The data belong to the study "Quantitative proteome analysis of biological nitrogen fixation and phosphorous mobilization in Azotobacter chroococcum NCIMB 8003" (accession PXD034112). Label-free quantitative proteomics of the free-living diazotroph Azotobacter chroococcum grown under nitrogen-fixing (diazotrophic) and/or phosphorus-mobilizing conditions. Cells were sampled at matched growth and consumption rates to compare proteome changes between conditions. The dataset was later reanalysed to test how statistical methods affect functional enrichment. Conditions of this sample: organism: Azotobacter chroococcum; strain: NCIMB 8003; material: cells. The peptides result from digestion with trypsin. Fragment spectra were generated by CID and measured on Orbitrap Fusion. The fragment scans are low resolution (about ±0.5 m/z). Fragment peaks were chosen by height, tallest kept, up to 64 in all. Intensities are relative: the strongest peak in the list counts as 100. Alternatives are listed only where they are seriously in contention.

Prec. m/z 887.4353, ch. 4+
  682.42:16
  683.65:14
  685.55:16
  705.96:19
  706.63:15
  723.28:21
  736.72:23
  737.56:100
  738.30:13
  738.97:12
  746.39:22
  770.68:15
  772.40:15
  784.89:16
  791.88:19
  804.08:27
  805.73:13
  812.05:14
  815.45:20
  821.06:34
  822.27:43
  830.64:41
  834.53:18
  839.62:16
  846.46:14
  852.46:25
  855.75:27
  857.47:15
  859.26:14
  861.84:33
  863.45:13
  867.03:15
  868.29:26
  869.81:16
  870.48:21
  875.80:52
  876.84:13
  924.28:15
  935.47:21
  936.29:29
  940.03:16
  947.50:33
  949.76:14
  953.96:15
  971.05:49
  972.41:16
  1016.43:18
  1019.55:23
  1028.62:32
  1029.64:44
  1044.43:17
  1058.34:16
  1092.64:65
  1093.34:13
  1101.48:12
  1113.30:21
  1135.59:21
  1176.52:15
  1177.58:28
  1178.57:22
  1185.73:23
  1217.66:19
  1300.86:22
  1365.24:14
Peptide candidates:
  SSGHPVVGLITEWQDATGATETRTESSDLGGTMR: very likely
Modifications: none | Molecular formula: C147H236N44O56S | Calculated mass: 3545.6693 Da | Precursor error: +12.1 ppm | Bond coverage: 8 of 33 | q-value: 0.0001 | Order not shown by the fragments: S1-L9, T11-E12, T17-A19, T20-R34
Explained peaks:
- b13++, 682.42
- b14++, 746.39
- b15++, 804.08
- y15++, 821.06
- b9, 834.53
- b16++, 839.62
- y18++, 935.47
- b10, 947.50
- b19++, 953.96
- y19++, 971.05
- y20++, 1028.62
- y21++, 1092.64
- b12, 1177.58
- b12 M+1, 1178.57
- y22++, 1185.73
- y24++, 1300.86